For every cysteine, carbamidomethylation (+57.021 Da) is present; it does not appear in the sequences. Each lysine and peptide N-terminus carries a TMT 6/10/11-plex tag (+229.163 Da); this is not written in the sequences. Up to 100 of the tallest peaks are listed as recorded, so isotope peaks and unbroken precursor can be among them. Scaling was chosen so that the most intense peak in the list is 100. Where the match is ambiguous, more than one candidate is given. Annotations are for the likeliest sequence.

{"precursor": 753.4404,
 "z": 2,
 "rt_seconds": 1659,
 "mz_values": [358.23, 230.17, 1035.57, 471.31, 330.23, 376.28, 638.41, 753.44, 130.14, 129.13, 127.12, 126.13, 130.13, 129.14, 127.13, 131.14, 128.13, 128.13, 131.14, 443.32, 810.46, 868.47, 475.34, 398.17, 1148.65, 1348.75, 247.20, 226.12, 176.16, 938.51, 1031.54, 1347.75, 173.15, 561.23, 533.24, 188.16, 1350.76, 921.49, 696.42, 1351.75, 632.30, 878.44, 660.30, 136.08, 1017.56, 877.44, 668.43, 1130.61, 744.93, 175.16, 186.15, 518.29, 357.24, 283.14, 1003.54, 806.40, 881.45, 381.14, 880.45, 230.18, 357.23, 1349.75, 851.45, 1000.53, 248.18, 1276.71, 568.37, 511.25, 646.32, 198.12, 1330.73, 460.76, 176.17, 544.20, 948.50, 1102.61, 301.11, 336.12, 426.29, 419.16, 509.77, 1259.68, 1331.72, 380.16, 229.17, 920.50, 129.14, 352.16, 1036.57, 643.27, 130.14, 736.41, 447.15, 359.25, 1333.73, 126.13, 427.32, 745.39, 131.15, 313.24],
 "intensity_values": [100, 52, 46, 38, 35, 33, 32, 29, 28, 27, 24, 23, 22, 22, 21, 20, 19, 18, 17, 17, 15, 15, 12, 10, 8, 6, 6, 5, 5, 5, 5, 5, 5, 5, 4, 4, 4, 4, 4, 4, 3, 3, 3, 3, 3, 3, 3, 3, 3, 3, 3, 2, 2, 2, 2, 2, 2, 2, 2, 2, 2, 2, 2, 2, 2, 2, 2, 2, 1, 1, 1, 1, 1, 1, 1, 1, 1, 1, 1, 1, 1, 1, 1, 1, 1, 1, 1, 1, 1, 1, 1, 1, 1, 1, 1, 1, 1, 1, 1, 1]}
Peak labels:
- y1, 376.28
- y2, 475.34
- y3, 638.41
- y5, 810.46
- y6, 938.51
- y7, 1035.57
- y7++, 518.29
- y8, 1148.65
- b1, 358.23
- b2, 471.31
- b3, 568.37
- b4, 696.42
- b6, 868.47
- b7, 1031.54
- b8, 1130.61
- y1-NH3, 359.25
- y6-H2O, 920.50
- y6-NH3, 921.49
- y6-H2O++, 460.76
- y7-H2O, 1017.56
- y7-NH3++, 509.77
- b6-NH3, 851.45
- a1, 330.23
- a2, 443.32
- a4, 668.43
- a7, 1003.54
- a8, 1102.61
- p-NH3++, 744.93
- p++, 753.44
- internal PQ-CO, 198.12
- internal PQ, 226.12
- internal PQG, 283.14
- internal QGD, 301.11
- internal GDY, 336.12
- internal PQGD, 398.17
- internal PQGDY, 561.23
- internal PQGDYV, 660.30
- imm Y, 136.08
- tag ion, 230.17
- reporter ion, 126.13
- reporter ion, 126.13
- reporter ion, 127.12
- reporter ion, 127.13
- reporter ion, 128.13
- reporter ion, 128.13
- reporter ion, 129.13
- reporter ion, 129.14
- reporter ion, 129.14
- reporter ion, 130.13
- reporter ion, 130.14
- reporter ion, 130.14
- reporter ion, 131.14
- reporter ion, 131.14
- reporter ion, 131.15
- y7 13C, 1036.57
Possible sequences:
#1 QLPQGDYVK, probability 0.99
Modified residues: only the fixed ones
Molecular formula: C63[13C]8H114N14[15N]2O19
Monoisotopic mass: 1504.8655 Da
Mass error: +0.5 ppm
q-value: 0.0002
Observed mass: 1504.866 Da
Residues the ladder does not order: G5-D6

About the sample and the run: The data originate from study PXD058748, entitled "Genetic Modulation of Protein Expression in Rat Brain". Species: Rattus norvegicus. Recorded for this sample: material: whole brain. Protein cleavage by trypsin. Recorded with HCD fragmentation (instrument: Orbitrap Fusion).